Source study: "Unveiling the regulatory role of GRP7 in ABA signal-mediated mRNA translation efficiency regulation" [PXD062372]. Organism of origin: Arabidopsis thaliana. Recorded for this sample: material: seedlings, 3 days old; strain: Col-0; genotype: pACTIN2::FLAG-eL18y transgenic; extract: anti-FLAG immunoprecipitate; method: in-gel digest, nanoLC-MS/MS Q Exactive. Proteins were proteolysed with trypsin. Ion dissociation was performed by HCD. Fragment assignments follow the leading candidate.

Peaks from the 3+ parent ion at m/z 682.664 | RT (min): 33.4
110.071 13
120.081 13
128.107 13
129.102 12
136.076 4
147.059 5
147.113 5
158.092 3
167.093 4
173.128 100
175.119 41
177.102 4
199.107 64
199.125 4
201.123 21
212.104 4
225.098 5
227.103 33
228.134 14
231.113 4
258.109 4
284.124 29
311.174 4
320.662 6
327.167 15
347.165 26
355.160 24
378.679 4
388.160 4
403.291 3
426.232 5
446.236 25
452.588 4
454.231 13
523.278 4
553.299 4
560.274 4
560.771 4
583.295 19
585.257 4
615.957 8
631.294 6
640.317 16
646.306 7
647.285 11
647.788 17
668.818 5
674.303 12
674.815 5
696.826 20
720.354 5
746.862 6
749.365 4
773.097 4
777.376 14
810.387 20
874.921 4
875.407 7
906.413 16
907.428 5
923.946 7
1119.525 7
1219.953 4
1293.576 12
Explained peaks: {"110.071": "H immonium", "158.092": "y1-NH3", "173.128": "a2", "175.119": "y1", "199.107": "int PE-CO", "201.123": "b2", "227.103": "int PE", "228.134": "int GAV", "258.109": "int EGA", "284.124": "int PEG", "320.662": "y5++", "347.165": "y3", "355.160": "int PEGA", "446.236": "y4", "454.231": "int PEGAV", "560.274": "y9++", "560.771": "y9++ isotope", "615.957": "y16+++", "640.317": "y5", "696.826": "y11++", "777.376": "y6", "810.387": "y14++", "874.921": "y15++", "906.413": "y7", "1119.525": "y9"}
Best candidate: SIPEGAVIC[+57.0215]NVEHH[+57.0215]VGDR
ID confidence: more likely than not
Alternatives: SIPEGAVIC[+57.0215]NVEH[+57.0215]HVGDR [less likely]; SIPEGAVIC[+57.0215]NVE[+57.0215]HHVGDR [less likely]
From protein: Large ribosomal subunit protein uL2x (RPL8C, Q42064)
Neutral mass: 2044.970 Da